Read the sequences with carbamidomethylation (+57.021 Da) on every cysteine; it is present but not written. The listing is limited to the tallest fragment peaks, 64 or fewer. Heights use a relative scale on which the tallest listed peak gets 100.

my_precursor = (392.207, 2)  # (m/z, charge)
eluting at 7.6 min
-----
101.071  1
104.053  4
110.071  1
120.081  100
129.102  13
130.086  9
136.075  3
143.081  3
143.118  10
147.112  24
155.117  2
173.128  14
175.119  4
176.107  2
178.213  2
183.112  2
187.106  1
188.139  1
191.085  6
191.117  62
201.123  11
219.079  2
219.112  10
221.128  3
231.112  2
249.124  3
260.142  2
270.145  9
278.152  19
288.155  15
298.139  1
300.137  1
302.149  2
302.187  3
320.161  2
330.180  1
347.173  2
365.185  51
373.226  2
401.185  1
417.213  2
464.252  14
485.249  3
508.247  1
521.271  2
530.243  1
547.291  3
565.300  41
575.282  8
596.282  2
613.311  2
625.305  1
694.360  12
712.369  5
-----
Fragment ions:
y1 147.112
y2 278.152
y3 365.185
y4 464.252
y5 565.300
y6 712.369
b2 219.112
b3 320.161
y1-H2O 129.102
y1-NH3 130.086
y2-H2O 260.142
y3-H2O 347.173
y5-H2O 547.291
y6-H2O 694.360
b3-H2O 302.149
a2 191.117
internal TV-CO 173.128
internal TV-H2O 183.112
internal VS 187.106
internal SM-CO 191.085
internal TV 201.123
internal SM 219.079
internal FT-CO 221.128
internal FT-H2O 231.112
internal FT 249.124
internal TVS-H2O 270.145
internal TVS 288.155
immonium M 104.053
immonium F 120.081
Best match: AFTVSMK
Match probability: 99%
Formula: C35H58N8O10S
Theoretical neutral mass: 782.3997 Da
Bond coverage: 6 of 6
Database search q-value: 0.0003
Measured neutral mass: 782.399 Da
Residues the ladder does not order: none

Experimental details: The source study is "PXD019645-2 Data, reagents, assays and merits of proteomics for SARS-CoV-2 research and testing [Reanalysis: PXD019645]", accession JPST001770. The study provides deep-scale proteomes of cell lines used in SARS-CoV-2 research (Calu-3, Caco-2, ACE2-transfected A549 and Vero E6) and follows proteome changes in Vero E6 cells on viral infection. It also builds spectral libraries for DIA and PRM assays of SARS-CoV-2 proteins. The proteins underwent trypsin digestion. The instrument was Orbitrap Fusion Lumos.